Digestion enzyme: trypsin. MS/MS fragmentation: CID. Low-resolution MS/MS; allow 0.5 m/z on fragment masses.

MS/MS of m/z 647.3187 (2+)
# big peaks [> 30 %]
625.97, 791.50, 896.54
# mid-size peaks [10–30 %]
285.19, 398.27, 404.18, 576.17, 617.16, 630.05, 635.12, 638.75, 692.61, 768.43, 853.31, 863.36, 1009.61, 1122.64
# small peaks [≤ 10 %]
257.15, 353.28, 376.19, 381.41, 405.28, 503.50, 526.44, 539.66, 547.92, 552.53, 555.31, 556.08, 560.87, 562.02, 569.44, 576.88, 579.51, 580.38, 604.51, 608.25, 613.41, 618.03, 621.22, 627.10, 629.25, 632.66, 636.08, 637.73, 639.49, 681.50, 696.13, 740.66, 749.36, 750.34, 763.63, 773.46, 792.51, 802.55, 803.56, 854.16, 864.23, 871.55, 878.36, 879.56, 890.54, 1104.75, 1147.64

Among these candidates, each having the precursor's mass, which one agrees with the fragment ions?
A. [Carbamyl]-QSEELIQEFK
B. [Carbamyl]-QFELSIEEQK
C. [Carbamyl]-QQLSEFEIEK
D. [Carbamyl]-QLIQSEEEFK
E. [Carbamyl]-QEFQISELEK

Choice D, [Carbamyl]-QLIQSEEEFK.

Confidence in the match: good
Peak assignments: 896.54 y(7); 768.43 y(6); 1122.64 y(9); 398.27 b(3); 1009.61 y(8); 285.19 b(2); 1147.64 b(9); 552.53 y(4); 681.50 y(5); 562.02 y(9)++; 613.41 b(5); 871.55 b(7); 381.41 b(3)-NH3; 526.44 b(4)